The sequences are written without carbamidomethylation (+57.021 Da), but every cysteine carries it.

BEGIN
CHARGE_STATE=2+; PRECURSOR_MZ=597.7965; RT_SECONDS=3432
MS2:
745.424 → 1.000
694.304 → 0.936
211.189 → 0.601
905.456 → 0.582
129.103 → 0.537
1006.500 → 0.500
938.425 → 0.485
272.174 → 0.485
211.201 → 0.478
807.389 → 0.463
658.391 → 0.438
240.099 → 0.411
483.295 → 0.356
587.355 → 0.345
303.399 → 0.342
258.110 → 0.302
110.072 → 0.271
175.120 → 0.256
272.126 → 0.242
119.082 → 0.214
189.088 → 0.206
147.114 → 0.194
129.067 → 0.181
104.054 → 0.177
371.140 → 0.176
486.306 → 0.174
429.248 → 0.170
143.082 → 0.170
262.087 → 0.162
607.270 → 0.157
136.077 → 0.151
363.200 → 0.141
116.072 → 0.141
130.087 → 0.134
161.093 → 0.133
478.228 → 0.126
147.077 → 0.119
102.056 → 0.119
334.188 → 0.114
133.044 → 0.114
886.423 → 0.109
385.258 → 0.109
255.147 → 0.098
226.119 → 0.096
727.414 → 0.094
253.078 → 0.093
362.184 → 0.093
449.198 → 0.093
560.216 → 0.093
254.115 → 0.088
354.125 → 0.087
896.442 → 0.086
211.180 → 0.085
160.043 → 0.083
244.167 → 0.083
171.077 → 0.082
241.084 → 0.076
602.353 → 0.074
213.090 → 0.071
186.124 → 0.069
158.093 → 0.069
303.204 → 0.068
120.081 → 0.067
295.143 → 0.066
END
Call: STTCSATTLPR - 0.99
Molecular formula: C47H83N15O19S; Backbone bonds with an ion: 9 of 10; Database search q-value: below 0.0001; Precursor neutral mass: 1193.578 Da; Order taken from the database: S1-T2
Peak labels:
imm C(cam): 133.04
y1-NH3: 158.09
a2: 161.09
b2-H2O: 171.08
y1: 175.12
b2: 189.09
y2-NH3: 255.15
b3-H2O: 272.13
y2: 272.17
y3: 385.26
y4: 486.31
y5: 587.36
y6: 658.39
y7-H2O: 727.41
y7: 745.42
y8: 905.46
y9: 1006.50

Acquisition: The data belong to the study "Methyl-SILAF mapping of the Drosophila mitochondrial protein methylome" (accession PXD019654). Organism(s): Drosophila melanogaster. Proteins were cut into peptides with trypsin. Fragmentation used: HCD.